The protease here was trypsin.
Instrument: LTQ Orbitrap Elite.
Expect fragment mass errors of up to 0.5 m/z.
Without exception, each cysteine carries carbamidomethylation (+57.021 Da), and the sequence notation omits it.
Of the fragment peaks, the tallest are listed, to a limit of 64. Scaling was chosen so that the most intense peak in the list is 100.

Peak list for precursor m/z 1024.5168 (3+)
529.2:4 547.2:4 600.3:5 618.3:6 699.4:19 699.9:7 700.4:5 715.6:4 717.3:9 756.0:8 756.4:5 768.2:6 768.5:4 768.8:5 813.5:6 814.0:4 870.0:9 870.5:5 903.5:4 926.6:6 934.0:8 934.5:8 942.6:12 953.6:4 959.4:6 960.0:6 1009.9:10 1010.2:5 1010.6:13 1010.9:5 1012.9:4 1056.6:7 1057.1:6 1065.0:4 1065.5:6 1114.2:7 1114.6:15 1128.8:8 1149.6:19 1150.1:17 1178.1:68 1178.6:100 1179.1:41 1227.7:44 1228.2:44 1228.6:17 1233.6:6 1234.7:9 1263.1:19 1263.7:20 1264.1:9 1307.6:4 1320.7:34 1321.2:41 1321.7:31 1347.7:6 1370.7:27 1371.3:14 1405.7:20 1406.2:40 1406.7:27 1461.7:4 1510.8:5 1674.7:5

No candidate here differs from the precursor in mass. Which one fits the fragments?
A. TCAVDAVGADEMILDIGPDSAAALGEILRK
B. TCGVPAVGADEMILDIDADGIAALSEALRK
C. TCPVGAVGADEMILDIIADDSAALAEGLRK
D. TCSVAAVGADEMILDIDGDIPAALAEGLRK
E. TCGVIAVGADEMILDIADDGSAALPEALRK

The answer is A, TCAVDAVGADEMILDIGPDSAAALGEILRK. Matched ions (b and y): 22 for A, 6 for B, 6 for C, 1 for D and 4 for E.

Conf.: 99%
Fragment assignments: 715.6 y6, 1128.8 y11, 1510.8 y15, 756.0 y15^2, 813.5 y16^2, 870.0 y17^2, 926.6 y18^2, 1056.6 y20^2, 1149.6 y22^2, 1178.1 y23^2, 1227.7 y24^2, 1321.2 y26^2, 1406.2 y28^2, 547.2 b5, 618.3 b6, 717.3 b7, 1674.7 b16, 953.6 y9-NH3, 600.3 b6-H2O, 699.4 b7-H2O or y14^2, 1263.1 y25^2 or b26-H2O^2